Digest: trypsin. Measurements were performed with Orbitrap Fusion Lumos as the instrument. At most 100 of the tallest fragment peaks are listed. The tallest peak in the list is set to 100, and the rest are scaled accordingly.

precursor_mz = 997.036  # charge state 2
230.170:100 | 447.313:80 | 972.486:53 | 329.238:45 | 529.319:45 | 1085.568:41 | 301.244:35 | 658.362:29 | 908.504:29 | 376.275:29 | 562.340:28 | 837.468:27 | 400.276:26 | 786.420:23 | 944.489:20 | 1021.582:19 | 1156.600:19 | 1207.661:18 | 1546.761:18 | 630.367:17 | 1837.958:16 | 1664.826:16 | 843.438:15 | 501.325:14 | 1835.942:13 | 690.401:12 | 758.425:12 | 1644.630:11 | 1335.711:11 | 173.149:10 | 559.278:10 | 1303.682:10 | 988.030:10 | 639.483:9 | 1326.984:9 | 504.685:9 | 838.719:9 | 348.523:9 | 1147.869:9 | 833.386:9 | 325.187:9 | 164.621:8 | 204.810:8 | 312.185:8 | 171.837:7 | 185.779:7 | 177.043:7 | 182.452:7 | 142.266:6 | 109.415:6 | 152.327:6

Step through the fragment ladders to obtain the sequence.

Precursor record: m/z 997.036 | charge 2+ | neutral mass 1992.057 Da.

y-ion ladder, read starting at the C-terminus, from H2O plus a proton (19.018):
y1 376.275: +357.257 = K(+229.16)
y2 447.313: +71.038 = A
y3 562.340: +115.027 = D
y4 690.401: +128.061 = Q
y5 837.468: +147.067 = F
y6 908.504: +71.036 = A
y7 1021.582: +113.078 = L/I
y? 1207.661: +186.079 = a gap consistent with W, or A + D, or E + G
y? 1335.711: +128.050 = Q
y? 1664.826: +329.115 = an open gap
From the end of the y ladder to the whole peptide (MH+): 328.24 = V with the terminal +229.16

The b series goes from the N-terminus, and its starting value is a proton (1.007):
b1 329.238: +328.231 = V with the terminal +229.16
b2 400.276: +71.038 = A
b3 529.319: +129.043 = E
b4 658.362: +129.043 = E
b5 786.420: +128.058 = Q
b6 843.438: +57.018 = G
b7 972.486: +129.048 = E
b8 1085.568: +113.082 = L/I
b9 1156.600: +71.032 = A
b10 1303.682: +147.082 = F
b12 1546.761: +243.079 = a gap consistent with D + Q, or E + N
Whole peptide (MH+, less water) minus the last b ion: 428.29 = a gap consistent with A + K(+229.16)

[+229.1629]-VAEEQGELAFQDAK[+229.1629] is the matched peptide, and its calculated mass is 1992.057 Da. The masses do not tell L from I, so that choice is not read from the ladders.

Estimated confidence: 99%
Marked peaks: intact tag at 230.170 | y2 at 447.313 | b7 at 972.486 | b1 at 329.238 | b3 at 529.319 | b8 at 1085.568 | a1 at 301.244 | b4 at 658.362 | y6 at 908.504 | y1 at 376.275 | y3 at 562.340 | y5 at 837.468 | b2 at 400.276 | b5 at 786.420 | a7 at 944.489 | y7 at 1021.582 | b9 at 1156.600 | y9 at 1207.661 | b12 at 1546.761 | a4 at 630.367 | y13 at 1664.826 | b6 at 843.438 | a3 at 501.325 | y4 at 690.401 | a5 at 758.425 | y10 at 1335.711 | b10 at 1303.682 | p-H2O^2 at 988.030